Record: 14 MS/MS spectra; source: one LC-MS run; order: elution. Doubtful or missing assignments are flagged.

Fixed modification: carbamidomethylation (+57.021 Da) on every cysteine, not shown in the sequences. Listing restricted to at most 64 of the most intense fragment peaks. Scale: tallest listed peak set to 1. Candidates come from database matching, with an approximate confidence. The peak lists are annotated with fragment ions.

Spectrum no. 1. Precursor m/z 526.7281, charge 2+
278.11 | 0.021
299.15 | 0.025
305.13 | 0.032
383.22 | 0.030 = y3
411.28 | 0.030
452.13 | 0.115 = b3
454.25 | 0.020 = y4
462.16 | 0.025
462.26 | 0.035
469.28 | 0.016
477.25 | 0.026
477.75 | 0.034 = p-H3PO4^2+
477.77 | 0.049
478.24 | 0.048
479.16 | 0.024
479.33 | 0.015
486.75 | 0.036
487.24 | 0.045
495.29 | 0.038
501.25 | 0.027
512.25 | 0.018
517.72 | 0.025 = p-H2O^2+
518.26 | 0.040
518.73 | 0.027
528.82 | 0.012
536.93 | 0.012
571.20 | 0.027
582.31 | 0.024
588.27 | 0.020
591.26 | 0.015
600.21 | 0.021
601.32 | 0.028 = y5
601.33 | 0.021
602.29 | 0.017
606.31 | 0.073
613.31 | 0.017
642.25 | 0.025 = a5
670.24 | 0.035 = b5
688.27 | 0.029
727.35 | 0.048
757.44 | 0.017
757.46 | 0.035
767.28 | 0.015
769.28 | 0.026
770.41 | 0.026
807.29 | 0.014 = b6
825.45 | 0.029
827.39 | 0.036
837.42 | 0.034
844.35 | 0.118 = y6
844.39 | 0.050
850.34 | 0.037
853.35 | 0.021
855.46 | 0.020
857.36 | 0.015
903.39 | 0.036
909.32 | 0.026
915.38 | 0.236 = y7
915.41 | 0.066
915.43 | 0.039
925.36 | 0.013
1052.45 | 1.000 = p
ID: HAY[+79.9663]FAHAR, confident, 99%
Modified residues: phosphorylation on Y3
Molecular formula: C45H62N15O13P
Monoisotopic mass: 1051.4389 Da

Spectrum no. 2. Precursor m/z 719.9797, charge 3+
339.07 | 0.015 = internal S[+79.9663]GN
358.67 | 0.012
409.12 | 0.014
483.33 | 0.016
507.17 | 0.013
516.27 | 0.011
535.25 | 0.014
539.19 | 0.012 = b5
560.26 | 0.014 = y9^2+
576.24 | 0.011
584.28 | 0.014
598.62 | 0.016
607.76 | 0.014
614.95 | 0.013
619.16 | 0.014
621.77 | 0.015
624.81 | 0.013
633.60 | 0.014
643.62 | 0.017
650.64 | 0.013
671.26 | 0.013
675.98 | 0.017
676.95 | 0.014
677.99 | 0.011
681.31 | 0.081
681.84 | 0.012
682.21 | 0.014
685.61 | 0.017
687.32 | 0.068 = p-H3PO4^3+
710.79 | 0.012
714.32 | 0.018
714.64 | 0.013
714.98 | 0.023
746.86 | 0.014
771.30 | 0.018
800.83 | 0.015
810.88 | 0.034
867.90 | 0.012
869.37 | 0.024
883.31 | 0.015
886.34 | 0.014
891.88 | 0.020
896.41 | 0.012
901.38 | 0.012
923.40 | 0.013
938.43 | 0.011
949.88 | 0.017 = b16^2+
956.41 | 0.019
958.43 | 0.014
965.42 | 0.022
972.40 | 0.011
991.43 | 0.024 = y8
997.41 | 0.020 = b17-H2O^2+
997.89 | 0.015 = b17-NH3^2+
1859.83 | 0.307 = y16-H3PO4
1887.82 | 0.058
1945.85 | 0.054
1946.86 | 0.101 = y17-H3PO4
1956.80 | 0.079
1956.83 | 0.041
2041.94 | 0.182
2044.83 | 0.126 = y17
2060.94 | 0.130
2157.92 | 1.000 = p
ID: LSS[+79.9663]GNEENKKEEDNDEIK, possible, 50% or LS[+79.9663]SGNEENKKEEDNDEIK, possible, 40%
The peaks do not settle the modification site.

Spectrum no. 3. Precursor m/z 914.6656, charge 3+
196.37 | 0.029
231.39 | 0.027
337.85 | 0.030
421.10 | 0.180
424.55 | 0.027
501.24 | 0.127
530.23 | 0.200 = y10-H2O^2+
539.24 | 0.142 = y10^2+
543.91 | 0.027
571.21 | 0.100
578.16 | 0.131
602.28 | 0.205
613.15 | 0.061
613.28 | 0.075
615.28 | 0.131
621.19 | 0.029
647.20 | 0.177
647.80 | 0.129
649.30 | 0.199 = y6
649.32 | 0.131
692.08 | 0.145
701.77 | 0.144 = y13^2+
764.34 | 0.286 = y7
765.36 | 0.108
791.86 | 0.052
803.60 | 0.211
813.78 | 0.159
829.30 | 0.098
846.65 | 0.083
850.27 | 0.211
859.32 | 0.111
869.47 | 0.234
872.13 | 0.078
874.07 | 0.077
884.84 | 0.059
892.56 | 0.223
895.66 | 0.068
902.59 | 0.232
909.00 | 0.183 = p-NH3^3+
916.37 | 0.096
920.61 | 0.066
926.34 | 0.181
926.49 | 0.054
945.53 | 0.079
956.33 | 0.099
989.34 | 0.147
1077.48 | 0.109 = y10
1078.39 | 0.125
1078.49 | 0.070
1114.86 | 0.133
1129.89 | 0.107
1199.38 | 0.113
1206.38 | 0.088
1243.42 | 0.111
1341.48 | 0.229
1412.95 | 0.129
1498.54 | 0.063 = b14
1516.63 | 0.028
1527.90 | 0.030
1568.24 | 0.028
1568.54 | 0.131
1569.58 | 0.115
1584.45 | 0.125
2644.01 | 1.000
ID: LQEEGGGS[+79.9663]DEEETGS[+79.9663]PSEDGMQSAR, unlikely, 30% or LQEEGGGSDEEET[+79.9663]GS[+79.9663]PSEDGMQSAR, unlikely, 20%
The peaks do not settle the modification site.

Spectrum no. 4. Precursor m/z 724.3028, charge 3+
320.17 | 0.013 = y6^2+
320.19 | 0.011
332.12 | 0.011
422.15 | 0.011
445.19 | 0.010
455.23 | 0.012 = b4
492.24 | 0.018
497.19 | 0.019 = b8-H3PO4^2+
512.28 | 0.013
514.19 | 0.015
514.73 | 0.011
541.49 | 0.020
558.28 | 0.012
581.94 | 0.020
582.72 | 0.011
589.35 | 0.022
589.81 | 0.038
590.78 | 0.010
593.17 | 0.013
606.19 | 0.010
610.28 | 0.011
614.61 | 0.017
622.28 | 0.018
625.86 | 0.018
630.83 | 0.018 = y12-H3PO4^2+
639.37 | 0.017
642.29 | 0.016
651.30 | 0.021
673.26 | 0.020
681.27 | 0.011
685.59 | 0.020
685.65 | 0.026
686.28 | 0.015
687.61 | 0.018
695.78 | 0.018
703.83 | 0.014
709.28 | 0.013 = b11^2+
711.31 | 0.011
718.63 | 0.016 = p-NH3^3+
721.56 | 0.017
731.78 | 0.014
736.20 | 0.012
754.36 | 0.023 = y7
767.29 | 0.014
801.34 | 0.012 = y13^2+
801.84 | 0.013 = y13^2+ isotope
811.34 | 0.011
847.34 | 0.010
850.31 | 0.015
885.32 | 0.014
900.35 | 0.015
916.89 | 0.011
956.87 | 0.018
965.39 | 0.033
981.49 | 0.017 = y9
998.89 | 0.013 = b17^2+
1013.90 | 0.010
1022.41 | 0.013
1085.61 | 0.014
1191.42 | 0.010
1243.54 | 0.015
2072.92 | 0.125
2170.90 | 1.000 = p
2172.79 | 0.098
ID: KNPDDY[+79.9663]T[+79.9663]PVNIDGAHAQR, probable, 90%
Modified residues: phosphorylation on Y6 and phosphorylation on T7
Molecular formula: C85H133N27O36P2
Monoisotopic mass: 2169.8882 Da

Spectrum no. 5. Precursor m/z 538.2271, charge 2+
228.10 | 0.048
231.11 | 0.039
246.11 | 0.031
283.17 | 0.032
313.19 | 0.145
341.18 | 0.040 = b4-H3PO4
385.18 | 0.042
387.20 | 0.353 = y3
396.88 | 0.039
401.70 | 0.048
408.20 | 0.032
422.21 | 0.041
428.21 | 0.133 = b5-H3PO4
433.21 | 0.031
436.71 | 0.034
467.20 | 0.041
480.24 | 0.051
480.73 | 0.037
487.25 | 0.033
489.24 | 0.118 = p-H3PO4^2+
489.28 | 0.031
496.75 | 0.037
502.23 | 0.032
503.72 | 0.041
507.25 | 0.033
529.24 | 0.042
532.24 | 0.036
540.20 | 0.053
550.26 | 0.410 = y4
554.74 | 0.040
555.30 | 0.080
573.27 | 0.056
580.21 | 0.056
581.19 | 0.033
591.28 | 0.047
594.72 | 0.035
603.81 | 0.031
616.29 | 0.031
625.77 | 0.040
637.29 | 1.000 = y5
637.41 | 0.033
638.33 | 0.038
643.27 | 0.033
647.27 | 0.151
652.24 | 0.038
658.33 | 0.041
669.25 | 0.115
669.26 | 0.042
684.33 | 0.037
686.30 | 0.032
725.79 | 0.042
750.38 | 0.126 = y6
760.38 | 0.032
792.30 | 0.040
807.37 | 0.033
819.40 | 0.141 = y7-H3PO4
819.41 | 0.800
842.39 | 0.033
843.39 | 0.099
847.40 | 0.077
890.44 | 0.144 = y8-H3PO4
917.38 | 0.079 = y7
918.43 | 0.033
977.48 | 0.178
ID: SAS[+79.9663]LSYPDR, confident, 98%
Modified residues: phosphorylation on S3
Molecular formula: C42H67N12O19P
Monoisotopic mass: 1074.4383 Da

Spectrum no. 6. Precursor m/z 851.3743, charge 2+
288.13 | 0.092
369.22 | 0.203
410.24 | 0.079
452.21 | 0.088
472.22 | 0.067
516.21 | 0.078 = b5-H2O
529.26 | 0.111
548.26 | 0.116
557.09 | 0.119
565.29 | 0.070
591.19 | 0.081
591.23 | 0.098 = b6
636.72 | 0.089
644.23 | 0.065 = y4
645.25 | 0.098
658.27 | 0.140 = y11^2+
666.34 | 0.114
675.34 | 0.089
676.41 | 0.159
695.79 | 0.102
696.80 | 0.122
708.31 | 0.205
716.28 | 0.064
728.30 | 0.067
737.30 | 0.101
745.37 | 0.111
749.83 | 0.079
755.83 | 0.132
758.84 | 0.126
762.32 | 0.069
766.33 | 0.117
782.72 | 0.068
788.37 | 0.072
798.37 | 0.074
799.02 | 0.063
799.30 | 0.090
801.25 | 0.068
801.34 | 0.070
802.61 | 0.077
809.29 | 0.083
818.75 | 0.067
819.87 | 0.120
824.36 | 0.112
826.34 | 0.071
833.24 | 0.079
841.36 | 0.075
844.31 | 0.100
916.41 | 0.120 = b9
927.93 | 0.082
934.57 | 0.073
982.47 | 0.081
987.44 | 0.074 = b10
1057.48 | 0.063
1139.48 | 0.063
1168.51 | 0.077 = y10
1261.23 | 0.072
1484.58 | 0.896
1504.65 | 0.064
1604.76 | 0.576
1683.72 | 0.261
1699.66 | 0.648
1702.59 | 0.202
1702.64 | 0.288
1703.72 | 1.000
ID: ASEVM[+15.9949]GPVEAAPEY[+79.9663]R, probable, 90%
Modified residues: oxidation on M5 and phosphorylation on Y14
Molecular formula: C69H109N18O28PS
Monoisotopic mass: 1700.7117 Da

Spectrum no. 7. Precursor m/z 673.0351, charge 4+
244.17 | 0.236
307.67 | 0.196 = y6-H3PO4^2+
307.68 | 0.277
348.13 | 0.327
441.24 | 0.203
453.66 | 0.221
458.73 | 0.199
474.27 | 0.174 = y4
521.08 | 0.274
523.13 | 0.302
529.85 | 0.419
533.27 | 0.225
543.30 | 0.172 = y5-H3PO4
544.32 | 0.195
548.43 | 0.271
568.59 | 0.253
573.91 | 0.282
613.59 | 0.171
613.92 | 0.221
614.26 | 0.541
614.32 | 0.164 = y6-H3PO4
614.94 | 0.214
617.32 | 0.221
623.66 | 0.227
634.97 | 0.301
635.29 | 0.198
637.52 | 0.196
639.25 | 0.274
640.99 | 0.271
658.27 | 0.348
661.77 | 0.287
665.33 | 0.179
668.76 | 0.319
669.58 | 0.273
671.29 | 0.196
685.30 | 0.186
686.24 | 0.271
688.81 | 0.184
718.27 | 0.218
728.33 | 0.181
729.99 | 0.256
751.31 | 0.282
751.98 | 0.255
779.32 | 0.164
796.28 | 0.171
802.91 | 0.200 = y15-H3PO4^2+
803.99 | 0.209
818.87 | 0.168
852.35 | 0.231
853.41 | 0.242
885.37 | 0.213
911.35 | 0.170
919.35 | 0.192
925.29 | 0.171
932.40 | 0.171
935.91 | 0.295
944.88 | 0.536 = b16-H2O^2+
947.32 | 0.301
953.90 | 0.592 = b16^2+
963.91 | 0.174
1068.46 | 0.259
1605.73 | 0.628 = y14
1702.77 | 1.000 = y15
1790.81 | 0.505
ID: TRSWDSSS[+79.9663]PVDRPEPEAAS[+79.9663]PTTR, possible, 55% or TRSWDS[+79.9663]SSPVDRPEPEAAS[+79.9663]PTTR, unlikely, 10% or TRSWDSS[+79.9663]SPVDRPEPEAAS[+79.9663]PTTR, unlikely, 10% or TRS[+79.9663]WDSSSPVDRPEPEAAS[+79.9663]PTTR, unlikely, 5%
The peaks do not settle the modification site.

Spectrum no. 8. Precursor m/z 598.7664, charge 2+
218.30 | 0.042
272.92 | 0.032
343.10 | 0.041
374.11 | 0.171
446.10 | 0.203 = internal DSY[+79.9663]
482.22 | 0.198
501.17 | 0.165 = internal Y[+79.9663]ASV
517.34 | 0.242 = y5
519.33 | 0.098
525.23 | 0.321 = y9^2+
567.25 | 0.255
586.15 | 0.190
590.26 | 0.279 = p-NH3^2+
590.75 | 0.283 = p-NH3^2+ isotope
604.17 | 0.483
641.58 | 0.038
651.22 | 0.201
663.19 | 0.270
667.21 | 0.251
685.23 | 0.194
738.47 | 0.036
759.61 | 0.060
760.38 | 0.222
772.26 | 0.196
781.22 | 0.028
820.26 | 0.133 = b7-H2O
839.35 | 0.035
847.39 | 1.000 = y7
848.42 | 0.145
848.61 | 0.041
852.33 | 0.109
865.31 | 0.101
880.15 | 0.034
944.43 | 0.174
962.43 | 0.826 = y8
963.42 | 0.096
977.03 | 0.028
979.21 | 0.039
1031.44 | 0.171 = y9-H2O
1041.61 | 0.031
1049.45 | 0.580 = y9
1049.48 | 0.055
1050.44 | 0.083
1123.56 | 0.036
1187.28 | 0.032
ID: FSDSY[+79.9663]ASVIK, probable, 90%
Modified residues: phosphorylation on Y5
Molecular formula: C51H78N11O20P
Monoisotopic mass: 1195.5162 Da

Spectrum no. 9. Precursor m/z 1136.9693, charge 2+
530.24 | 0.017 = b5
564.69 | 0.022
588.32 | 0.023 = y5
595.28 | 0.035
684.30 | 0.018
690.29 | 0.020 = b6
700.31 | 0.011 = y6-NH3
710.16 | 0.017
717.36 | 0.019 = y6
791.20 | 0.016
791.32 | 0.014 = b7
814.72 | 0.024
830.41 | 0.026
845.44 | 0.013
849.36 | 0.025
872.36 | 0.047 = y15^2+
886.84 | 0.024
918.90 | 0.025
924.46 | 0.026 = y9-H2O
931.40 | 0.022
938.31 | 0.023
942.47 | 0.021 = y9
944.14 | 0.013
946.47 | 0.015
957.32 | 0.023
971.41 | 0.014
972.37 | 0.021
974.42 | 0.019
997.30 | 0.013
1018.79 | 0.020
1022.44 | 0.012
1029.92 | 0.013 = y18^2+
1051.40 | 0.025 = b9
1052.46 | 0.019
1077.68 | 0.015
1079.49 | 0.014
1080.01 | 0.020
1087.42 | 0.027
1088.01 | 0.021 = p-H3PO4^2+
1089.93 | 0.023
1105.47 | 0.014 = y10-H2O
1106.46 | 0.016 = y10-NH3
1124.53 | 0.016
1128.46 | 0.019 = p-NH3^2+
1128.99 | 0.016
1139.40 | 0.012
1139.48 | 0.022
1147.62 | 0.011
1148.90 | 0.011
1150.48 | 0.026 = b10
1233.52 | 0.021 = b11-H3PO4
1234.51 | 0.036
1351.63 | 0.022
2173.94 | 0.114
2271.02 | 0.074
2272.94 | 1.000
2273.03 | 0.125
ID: ITAEDCTMEVT[+79.9663]PGAEIQDGR, probable, 90%
Modified residues: phosphorylation on T11
Molecular formula: C88H146N25O39PS2
Monoisotopic mass: 2271.9389 Da

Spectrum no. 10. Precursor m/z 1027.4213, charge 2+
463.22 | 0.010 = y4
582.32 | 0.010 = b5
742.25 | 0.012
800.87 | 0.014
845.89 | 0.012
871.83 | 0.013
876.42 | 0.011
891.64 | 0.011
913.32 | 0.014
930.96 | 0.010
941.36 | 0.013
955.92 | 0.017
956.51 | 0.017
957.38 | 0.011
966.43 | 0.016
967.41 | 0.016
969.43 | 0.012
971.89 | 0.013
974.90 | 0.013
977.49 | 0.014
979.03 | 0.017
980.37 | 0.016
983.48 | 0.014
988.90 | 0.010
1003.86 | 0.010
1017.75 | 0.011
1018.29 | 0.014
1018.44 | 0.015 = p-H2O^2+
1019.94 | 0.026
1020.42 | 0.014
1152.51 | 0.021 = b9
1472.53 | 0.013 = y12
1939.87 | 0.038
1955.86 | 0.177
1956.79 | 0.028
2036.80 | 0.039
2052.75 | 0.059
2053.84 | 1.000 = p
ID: LPEIEEYYDGNTS[+79.9663]SNSR, unlikely, 25% or LPEIEEYYDGNT[+79.9663]SSNSR, unlikely, 10% or LPEIEEYYDGNTSSNS[+79.9663]R, unlikely, 5% or LPEIEEYYDGNTSS[+79.9663]NSR, unlikely, 5%
The peaks do not settle the modification site.

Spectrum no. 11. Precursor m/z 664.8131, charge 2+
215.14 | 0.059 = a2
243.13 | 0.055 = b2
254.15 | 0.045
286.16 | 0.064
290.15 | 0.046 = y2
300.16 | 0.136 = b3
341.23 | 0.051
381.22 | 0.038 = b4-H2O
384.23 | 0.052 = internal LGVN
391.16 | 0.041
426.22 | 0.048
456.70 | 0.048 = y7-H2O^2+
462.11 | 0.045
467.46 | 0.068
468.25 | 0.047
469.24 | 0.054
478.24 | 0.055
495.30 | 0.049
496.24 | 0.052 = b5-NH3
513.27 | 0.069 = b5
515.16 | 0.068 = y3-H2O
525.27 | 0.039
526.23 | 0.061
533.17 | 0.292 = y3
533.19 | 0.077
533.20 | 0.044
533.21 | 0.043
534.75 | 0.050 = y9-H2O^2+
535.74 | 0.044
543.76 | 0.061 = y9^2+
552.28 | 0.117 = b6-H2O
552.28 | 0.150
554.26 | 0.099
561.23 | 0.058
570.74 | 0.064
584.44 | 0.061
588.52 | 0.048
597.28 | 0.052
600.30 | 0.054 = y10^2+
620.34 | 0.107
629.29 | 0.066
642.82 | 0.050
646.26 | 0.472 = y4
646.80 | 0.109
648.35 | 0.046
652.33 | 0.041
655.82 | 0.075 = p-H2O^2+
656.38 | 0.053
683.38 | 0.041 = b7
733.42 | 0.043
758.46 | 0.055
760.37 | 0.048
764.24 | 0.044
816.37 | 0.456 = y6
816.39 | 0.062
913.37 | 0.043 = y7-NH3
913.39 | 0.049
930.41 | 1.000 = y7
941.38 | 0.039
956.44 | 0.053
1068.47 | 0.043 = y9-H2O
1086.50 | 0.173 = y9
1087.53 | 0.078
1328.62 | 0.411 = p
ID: ELGVNGLIY[+79.9663]DR, confident, 99%
Modified residues: phosphorylation on Y9
Molecular formula: C55H90N15O21P
Monoisotopic mass: 1327.6173 Da

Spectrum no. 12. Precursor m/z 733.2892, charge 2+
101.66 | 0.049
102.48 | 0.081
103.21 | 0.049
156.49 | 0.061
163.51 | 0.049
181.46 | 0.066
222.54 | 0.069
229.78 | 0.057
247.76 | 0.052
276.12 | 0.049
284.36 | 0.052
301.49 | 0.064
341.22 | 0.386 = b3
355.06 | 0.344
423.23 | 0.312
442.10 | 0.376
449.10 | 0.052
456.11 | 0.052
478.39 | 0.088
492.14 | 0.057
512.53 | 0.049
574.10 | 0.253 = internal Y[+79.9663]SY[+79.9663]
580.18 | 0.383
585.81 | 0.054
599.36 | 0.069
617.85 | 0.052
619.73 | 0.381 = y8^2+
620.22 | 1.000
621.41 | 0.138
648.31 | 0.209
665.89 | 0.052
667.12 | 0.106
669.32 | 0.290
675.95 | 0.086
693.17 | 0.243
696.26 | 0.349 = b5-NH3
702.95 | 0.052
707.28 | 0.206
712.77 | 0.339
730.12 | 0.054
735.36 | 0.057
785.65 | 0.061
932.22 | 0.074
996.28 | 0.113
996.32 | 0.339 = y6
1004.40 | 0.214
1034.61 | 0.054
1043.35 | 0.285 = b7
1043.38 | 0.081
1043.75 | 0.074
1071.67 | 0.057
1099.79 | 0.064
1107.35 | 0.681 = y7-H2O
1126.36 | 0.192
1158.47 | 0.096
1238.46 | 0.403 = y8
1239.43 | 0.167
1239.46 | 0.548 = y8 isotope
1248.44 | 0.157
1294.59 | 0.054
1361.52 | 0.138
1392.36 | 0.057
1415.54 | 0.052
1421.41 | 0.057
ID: NLLEY[+79.9663]SY[+79.9663]FEK, probable, 85%
Modified residues: phosphorylation on Y5 and phosphorylation on Y7
Molecular formula: C62H90N12O25P2
Monoisotopic mass: 1464.5615 Da

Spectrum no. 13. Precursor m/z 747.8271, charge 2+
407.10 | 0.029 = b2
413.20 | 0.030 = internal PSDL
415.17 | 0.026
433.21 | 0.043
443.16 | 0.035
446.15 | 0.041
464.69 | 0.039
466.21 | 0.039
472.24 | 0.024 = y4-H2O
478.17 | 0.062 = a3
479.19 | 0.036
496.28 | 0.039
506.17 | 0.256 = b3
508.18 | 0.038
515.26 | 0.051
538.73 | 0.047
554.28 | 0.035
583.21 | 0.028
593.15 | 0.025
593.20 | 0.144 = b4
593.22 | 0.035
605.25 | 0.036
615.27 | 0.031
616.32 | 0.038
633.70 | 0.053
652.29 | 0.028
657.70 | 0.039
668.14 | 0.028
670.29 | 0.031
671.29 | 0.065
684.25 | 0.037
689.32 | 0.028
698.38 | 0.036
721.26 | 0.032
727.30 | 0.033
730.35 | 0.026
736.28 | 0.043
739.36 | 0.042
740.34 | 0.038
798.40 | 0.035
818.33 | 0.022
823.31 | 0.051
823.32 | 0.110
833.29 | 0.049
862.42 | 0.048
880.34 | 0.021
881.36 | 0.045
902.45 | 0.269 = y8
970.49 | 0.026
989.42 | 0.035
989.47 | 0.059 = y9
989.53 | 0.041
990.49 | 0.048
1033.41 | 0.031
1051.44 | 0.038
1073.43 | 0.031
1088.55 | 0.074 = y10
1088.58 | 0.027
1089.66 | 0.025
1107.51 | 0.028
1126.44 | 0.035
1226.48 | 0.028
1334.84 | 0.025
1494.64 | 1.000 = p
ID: YY[+79.9663]VSPSDLLDDK, likely, 70% or Y[+79.9663]YVSPSDLLDDK, unlikely, 20%
The peaks do not settle the modification site.

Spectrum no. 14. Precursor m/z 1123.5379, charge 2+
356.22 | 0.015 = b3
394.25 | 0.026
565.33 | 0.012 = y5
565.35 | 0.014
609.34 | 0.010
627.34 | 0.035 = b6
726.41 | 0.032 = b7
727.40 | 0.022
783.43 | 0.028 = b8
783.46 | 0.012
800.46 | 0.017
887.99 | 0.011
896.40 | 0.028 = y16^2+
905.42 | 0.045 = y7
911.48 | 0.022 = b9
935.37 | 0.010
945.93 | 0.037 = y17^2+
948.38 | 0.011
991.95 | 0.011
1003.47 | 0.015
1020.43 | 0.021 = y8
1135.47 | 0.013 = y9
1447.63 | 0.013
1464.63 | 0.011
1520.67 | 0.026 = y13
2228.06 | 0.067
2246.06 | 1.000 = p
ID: EILVGDVGQTVDDPY[+79.9663]ATFVK, probable, 95%
Modified residues: phosphorylation on Y15
Molecular formula: C98H153N22O36P
Monoisotopic mass: 2245.0555 Da

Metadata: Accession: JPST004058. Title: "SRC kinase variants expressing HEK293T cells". The sample was obtained from Homo sapiens. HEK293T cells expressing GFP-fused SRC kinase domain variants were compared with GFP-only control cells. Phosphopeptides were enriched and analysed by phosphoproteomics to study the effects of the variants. The sample: strain: HEK293T; material: cell lysate; extract: TiO2 phosphopeptide enrichment. The proteins had been digested by trypsin.